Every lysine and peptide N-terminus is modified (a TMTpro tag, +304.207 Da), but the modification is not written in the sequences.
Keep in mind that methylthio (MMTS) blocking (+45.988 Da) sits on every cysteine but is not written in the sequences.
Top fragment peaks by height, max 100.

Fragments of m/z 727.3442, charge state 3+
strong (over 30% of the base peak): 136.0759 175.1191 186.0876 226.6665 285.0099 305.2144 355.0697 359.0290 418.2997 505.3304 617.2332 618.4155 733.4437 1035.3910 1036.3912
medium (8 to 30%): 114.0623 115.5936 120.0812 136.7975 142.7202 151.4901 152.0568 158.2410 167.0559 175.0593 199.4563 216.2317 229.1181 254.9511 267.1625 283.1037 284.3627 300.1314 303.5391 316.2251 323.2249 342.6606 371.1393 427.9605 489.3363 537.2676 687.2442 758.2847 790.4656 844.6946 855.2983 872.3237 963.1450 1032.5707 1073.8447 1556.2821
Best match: LSLDGQNIYNACCTLR
P(correct): 0.99
Alternative assignments: none found
PTMs: only the fixed ones
Formula: C84[13C]7H151N23[15N]2O28S4
Intensity explained: 44%
Organism: Homo sapiens
Fragment matches: y1 175.1191, y5 687.2442, y6 758.2847, y7 872.3237, y8 1035.3910, b1 418.2997, b2 505.3304, b3 618.4155, b4 733.4437, b5 790.4656, b7 1032.5707, y7-NH3 855.2983, internal GQN 300.1314, immonium Y 136.0759, whole tag 305.2144, y8 13C 1036.3912

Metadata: This one is from Homo sapiens. Sample conditions: strain: LNCaP; material: nuclear lysate. The proteins had been digested by trypsin. Instrument: Orbitrap Exploris 480 (fragmentation by HCD).